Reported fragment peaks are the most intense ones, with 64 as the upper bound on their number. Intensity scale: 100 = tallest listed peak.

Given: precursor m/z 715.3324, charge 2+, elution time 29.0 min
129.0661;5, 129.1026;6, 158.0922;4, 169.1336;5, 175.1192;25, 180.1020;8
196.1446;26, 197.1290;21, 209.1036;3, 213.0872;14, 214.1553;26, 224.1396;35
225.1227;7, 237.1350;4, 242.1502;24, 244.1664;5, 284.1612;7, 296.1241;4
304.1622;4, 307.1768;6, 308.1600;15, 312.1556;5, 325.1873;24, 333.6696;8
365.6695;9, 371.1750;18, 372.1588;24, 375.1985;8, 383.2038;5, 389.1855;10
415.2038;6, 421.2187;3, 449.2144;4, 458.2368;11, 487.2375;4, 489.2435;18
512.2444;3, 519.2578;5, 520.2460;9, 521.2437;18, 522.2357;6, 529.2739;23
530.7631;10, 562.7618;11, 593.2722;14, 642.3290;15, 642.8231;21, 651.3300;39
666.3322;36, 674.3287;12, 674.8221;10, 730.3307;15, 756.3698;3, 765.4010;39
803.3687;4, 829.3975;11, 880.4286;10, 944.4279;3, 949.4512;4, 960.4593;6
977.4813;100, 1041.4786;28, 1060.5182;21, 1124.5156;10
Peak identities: 175.1192 -> y1, 304.1622 -> y2, 375.1985 -> y3, 522.2357 -> y4, 593.2722 -> y5, 730.3307 -> y6, 365.6695 -> y6^2, 829.3975 -> y7, 415.2038 -> y7^2, 944.4279 -> y8, 1041.4786 -> y9, 521.2437 -> y9^2, 242.1502 -> b2, 389.1855 -> b3, 158.0922 -> y1-NH3, 458.2368 -> y4-CH4SO, 529.2739 -> y5-CH4SO, 666.3322 -> y6-CH4SO, 333.6696 -> y6-CH4SO^2, 765.4010 -> y7-CH4SO, 383.2038 -> y7-CH4SO^2, 880.4286 -> y8-CH4SO, 977.4813 -> y9-CH4SO, 489.2435 -> y9-CH4SO^2, 1124.5156 -> y10-CH4SO, 224.1396 -> b2-H2O, 225.1227 -> b2-NH3, 325.1873 -> b3-CH4SO, 371.1750 -> b3-H2O, 372.1588 -> b3-NH3, 214.1553 -> a2, 312.1556 -> internal PDV, 449.2144 -> internal PDVH
Interpretation: QLM[+15.9949]PDVHAM[+15.9949]AER
Certainty: firm, 99%
Could also be: none found
Modified residues: oxidation on M3 and oxidation on M9
Monoisotopic mass: 1428.6490 Da
Explained intensity: 65%
From protein: Thioredoxin (trxA, Q73PQ3)
Location: 34-45
Species: Treponema denticola
Observed mass: 1428.650 Da
Order not shown by the fragments: Q1-L2

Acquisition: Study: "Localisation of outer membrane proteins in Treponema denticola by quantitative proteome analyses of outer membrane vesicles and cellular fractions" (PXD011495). The analysed material came from Treponema denticola ATCC 35405. The sample: strain: ATCC 35405. Protein cleavage by trypsin. Spectra were acquired by HCD fragmentation; the instrument was Q Exactive.